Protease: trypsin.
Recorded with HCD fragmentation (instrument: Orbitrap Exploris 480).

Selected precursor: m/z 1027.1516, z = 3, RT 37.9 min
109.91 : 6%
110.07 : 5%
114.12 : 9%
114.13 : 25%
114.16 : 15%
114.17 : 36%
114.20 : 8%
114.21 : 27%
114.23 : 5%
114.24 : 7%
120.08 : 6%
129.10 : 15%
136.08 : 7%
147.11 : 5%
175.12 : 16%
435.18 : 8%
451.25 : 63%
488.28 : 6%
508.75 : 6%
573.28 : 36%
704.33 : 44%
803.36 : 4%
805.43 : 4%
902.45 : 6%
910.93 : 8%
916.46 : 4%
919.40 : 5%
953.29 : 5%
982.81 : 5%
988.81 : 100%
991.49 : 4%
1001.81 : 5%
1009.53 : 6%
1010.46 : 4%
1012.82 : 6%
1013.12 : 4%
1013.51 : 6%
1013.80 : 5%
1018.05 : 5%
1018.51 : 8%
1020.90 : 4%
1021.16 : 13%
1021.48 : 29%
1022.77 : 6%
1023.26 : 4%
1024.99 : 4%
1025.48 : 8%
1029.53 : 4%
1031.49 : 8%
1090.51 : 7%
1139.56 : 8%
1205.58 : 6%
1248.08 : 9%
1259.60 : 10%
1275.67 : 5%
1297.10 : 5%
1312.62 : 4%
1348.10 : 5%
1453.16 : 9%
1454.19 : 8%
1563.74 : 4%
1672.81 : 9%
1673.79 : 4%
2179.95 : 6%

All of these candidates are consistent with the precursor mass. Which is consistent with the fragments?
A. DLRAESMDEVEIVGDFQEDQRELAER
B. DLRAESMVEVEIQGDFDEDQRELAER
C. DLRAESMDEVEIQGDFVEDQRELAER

The answer is B. b and y ions matched to peaks: 10 for A, 17 for B and 11 for C.

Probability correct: 0.99
Peak assignments: y1 175.12; y4 488.28; y7(2+) 451.25; y8(2+) 508.75; y9(2+) 573.28; y11(2+) 704.33; y15(2+) 910.93; y17(2+) 1024.99; y21(2+) 1248.08; y22(2+) 1312.62; y23(2+) 1348.10; y25(3+) 988.81; b7 803.36; b8 902.45; b9 1031.49; b11 1259.60; b15 1672.81; b25(2+) 1453.16; parent-18(3+) 1021.16; parent-17(3+) 1021.48; imm(F) 120.08; y17(2+) M+1 1025.48